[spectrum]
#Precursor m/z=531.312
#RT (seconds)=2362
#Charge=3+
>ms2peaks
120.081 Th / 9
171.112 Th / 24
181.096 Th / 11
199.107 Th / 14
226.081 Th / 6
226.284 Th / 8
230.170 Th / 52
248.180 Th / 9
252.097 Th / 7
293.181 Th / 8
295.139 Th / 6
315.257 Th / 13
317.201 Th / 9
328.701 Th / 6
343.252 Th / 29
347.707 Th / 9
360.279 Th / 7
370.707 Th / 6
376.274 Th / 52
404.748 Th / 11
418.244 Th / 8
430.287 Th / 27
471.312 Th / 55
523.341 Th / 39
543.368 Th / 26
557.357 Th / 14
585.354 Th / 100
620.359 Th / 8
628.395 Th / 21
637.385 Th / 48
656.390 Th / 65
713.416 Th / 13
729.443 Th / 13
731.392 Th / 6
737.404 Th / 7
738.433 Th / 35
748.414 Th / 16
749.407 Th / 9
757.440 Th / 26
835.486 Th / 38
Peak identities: 376.27 (y1); 523.34 (y2); 637.39 (y3); 738.43 (y4); 835.49 (y5); 418.24 (y5++); 343.25 (b1); 471.31 (b2); 585.35 (b3); 656.39 (b4); 757.44 (b5); 620.36 (y3-NH3); 315.26 (a1); 557.36 (a3); 628.40 (a4); 729.44 (a5); 171.11 (int TP-CO); 181.10 (int TP-H2O); 199.11 (int TP); 120.08 (imm F); 230.17 (whole tag)
Assignment: [+229.1629]-LQNATPTNFK[+229.1629] (99%)
Modifications: a TMT 6/10/11-plex tag on the N-terminus and a TMT 6/10/11-plex tag on K10
Chemical formula: C66[13C]8H120N16[15N]2O20
Calculated monoisotopic mass: 1590.9135 Da
Explained intensity: 78%
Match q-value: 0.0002
Protein match: Testis-expressed protein 10 (TEX10, Q9NXF1)
Stretches of unproven order: none

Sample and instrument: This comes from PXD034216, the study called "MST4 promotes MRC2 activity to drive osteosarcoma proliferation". Derived from Homo sapiens. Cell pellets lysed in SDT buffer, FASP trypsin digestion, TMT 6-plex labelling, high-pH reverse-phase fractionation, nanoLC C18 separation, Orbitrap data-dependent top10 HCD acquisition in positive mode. For digestion, trypsin was used. Setup: Orbitrap Fusion, HCD.